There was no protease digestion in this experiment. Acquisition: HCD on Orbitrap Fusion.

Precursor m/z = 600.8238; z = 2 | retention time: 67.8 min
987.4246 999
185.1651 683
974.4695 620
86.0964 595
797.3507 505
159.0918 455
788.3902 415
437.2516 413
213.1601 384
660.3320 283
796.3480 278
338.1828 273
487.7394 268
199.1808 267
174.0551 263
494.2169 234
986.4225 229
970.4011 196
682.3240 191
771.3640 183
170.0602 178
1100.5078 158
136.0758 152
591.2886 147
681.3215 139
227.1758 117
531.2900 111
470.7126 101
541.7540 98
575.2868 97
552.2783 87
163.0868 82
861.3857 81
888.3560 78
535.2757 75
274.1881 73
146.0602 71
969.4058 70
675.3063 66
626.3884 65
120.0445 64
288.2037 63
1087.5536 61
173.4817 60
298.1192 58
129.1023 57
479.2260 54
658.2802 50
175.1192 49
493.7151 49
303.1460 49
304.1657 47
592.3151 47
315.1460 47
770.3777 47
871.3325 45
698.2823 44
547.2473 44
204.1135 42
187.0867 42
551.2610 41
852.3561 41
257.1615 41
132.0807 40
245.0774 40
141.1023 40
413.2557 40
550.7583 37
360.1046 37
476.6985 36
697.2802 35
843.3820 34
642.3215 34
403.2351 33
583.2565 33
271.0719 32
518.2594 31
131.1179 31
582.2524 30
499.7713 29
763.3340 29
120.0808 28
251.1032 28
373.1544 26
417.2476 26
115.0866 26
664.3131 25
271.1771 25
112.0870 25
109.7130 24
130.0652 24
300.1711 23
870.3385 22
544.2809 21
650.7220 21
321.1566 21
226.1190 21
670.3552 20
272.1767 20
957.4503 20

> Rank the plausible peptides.
LLWQENERL
Certainty: very strong
Close rivals: -

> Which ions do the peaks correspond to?
86.0964 = imm L/I, 112.0870 = imm R-NH3, 159.0918 = imm W, 199.1808 = a2, 227.1758 = b2, 271.1771 = y2-NH3, 288.2037 = y2, 413.2557 = b3, 417.2476 = y3, 479.2260 = y7-NH3 2+, 487.7394 = y7 2+, 531.2900 = y4, 535.2757 = b8 2+, 544.2809 = y8 2+, 592.3151 = prec-NH3 2+, 642.3215 = y5-H2O, 660.3320 = y5, 670.3552 = b5, 770.3777 = y6-H2O, 771.3640 = y6-NH3, 788.3902 = y6, 957.4503 = y7-NH3, 974.4695 = y7, 1087.5536 = y8

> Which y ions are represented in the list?
y2, y3, y4, y5, y6, y7 and y8.

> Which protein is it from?
Ninein (NIN, Q8N4C6), residues 1851 to 1859.

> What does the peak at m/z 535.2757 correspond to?
The peak at m/z 535.2757 is assigned to b8 2+, which represents the first 8 residues (LLWQENER), charge 2+.